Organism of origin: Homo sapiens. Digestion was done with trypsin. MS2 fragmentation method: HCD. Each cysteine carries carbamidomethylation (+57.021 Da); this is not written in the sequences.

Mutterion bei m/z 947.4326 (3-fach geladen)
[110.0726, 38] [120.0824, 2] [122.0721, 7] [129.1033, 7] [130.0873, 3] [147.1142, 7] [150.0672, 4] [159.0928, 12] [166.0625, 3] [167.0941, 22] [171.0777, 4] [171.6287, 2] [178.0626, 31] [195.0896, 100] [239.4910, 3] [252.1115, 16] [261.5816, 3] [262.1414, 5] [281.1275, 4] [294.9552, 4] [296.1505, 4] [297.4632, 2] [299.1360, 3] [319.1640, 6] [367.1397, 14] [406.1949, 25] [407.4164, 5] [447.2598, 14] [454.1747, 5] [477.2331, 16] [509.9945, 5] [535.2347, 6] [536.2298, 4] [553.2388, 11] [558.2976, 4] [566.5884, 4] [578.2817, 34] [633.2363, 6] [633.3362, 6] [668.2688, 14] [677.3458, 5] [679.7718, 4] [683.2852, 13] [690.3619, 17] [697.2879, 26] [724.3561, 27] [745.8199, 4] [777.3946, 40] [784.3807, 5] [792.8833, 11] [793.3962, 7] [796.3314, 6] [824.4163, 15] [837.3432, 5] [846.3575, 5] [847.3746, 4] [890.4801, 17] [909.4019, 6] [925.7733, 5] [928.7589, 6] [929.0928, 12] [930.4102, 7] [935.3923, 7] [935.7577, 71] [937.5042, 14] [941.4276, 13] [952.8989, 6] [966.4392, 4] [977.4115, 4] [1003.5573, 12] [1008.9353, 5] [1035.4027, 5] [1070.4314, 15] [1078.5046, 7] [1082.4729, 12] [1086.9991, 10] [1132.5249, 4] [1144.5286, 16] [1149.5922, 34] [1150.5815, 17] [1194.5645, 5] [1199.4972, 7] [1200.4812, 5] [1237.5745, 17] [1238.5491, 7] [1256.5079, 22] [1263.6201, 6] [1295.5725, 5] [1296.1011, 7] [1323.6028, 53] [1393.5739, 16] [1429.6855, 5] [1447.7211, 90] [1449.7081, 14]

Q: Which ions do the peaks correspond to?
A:
m/z 147.1142: y_1
m/z 262.1414: y_2
m/z 319.1640: y_3
m/z 406.1949: y_4
m/z 477.2331: y_5
m/z 578.2817: y_6
m/z 677.3458: y_7
m/z 824.4163: y_8
m/z 937.5042: y_9
m/z 1149.5922: y_11
m/z 1263.6201: y_12
m/z 1447.7211: y_14
m/z 724.3561: y_14 2+
m/z 792.8833: y_15 2+
m/z 1086.9991: y_19 2+
m/z 1144.5286: y_20 2+
m/z 1237.5745: y_22 2+
m/z 1323.6028: y_24 2+
m/z 195.0896: b_2
m/z 252.1115: b_3
m/z 367.1397: b_4
m/z 454.1747: b_5
m/z 553.2388: b_6
m/z 668.2688: b_7
m/z 1070.4314: b_10
m/z 1256.5079: b_11
m/z 1393.5739: b_12
m/z 697.2879: b_12 2+
m/z 745.8199: b_13 2+
m/z 846.3575: b_15 2+
m/z 1008.9353: b_18 2+
m/z 1082.4729: b_19 2+
m/z 129.1033: y_1-H2O
m/z 130.0873: y_1-NH3
m/z 281.1275: y_6-NH3 2+
m/z 1429.6855: y_14-H2O
m/z 784.3807: y_15-NH3 2+
m/z 1078.5046: y_19-NH3 2+
m/z 535.2347: b_6-H2O
m/z 837.3432: b_15-H2O 2+
m/z 167.0941: a_2
m/z 941.4276: p-H2O 3+
m/z 299.1360: PSN internal
m/z 110.0726: H immonium
m/z 120.0824: F immonium
m/z 159.0928: W immonium

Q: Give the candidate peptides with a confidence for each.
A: GHGDSVDQ[Deamidated]LCWHPSNPDLFVTASGDK [firm, 99%]

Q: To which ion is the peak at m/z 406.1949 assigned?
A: Ion: y_4. m/z: 406.1949. Corresponds to the last 4 residues (SGDK), charge 1+.

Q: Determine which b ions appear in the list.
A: b2, b3, b4, b5, b6, b7, b10, b11, b12, b13, b15, b18 and b19.

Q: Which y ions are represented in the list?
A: y1, y2, y3, y4, y5, y6, y7, y8, y9, y11, y12, y14, y15, y19, y20, y22 and y24.